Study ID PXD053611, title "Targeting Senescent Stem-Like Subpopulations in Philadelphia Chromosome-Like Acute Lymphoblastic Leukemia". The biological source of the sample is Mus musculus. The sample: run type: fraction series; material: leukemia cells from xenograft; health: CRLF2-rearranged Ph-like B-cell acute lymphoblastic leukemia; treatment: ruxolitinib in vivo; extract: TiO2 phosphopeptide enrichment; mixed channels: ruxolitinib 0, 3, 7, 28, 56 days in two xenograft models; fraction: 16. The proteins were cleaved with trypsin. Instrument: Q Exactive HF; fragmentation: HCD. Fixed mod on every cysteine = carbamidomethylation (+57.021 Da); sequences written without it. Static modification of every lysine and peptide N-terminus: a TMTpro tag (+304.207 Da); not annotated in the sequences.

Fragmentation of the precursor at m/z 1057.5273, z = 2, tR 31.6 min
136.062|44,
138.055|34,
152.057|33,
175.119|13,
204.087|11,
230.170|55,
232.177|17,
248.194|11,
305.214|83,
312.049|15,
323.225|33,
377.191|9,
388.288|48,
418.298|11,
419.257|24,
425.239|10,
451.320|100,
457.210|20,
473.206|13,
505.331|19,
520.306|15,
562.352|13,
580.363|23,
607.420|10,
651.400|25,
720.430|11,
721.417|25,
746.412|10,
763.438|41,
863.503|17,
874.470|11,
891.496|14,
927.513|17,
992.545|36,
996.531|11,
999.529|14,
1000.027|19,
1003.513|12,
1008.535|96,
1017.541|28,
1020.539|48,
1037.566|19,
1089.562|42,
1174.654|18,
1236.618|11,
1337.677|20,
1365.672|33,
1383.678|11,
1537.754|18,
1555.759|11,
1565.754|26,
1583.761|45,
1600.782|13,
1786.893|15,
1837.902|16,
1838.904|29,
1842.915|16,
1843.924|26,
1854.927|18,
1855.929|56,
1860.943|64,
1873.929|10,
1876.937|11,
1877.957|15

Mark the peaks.
y1 at 451.320, y2 at 580.363, y3 at 651.400, y5 at 927.513, b1 at 419.257, b2 at 520.306, b4 at 763.438, b5 at 891.496, b6 at 1020.539, y2-H2O at 562.352, y6-H3PO4 at 996.531, b4-NH3 at 746.412, b5-NH3 at 874.470, b6-NH3 at 1003.513, b7-H3PO4 at 1089.562, b9-H3PO4 at 1365.672, b11-H3PO4 at 1565.754, a5 at 863.503, a6 at 992.545, precursor-H3PO4^2+ at 1008.535, intact tag at 305.214

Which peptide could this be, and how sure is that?
NTSRQES(ph)FEAEK (99%)

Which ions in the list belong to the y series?
y1, y2, y3 and y5.

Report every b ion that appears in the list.
b1, b2, b4, b5 and b6.

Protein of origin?
Zinc finger protein 592 (Znf592, Q8BHZ4), residues 72 to 83; number of other genes with the same peptide: 1.

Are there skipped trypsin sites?
Yes, 1; the enzyme did not cut after R4.